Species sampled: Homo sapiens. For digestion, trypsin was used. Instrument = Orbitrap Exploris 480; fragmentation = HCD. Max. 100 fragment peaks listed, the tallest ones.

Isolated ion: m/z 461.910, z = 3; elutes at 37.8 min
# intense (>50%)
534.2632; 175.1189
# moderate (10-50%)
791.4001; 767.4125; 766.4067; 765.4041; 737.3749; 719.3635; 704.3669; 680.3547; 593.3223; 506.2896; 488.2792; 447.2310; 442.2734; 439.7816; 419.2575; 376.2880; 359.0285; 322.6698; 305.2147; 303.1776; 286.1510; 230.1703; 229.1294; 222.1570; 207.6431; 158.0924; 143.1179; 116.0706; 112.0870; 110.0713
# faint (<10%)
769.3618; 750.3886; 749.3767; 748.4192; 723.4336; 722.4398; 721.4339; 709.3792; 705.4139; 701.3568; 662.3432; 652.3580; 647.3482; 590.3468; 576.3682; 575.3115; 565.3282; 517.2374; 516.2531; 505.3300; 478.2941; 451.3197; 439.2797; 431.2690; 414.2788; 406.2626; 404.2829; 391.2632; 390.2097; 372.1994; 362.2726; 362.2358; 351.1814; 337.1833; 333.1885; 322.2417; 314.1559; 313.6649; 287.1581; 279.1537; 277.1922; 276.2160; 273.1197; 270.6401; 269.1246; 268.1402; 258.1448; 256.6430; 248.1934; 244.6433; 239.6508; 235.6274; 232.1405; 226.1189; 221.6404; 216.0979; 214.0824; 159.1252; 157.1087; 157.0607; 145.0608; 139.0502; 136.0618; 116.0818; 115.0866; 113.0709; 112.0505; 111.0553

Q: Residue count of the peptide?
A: A total of 11 residues.

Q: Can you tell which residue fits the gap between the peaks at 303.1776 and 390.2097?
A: For a gap of 87.0321, the match is serine (S), with residue mass 87.0320.

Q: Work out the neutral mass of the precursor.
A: 1382.708 Da, i.e. (m/z − 1.00728) × 3.

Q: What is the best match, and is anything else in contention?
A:
* [+304.2071]-NSSSGISGSQR | near certain, 99%

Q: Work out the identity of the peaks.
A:
imm(R-NH3)	112.09
internal SG	145.06
y(1)-H2O	157.11
y(1)-NH3	158.09
y(1)	175.12
internal SQ	216.10
internal SGI	258.14
internal GSQ	273.12
y(2)-NH3	286.15
y(2)	303.18
intact tag	305.21
y(3)-H2O	372.20
y(3)	390.21
a(1)	391.26
b(1)	419.26
y(4)	447.23
a(2)	478.29
b(2)-H2O	488.28
b(2)	506.29
y(5)-H2O	516.25
y(5)-NH3	517.24
y(5)	534.26
a(3)	565.33
b(3)-H2O	575.31
b(3)	593.32
y(6)	647.35
a(4)	652.36
b(4)-H2O	662.34
b(4)	680.35
y(7)	704.37
a(5)	709.38
b(5)-H2O	719.36
b(5)	737.37
y(8)	791.40

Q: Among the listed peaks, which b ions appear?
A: b1, b2, b3, b4 and b5.

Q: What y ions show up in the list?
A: y1, y2, y3, y4, y5, y6, y7 and y8.

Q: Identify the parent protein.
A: Serine protease HTRA2, mitochondrial (HTRA2, O43464), residues 349 to 359.

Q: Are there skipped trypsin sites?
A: No.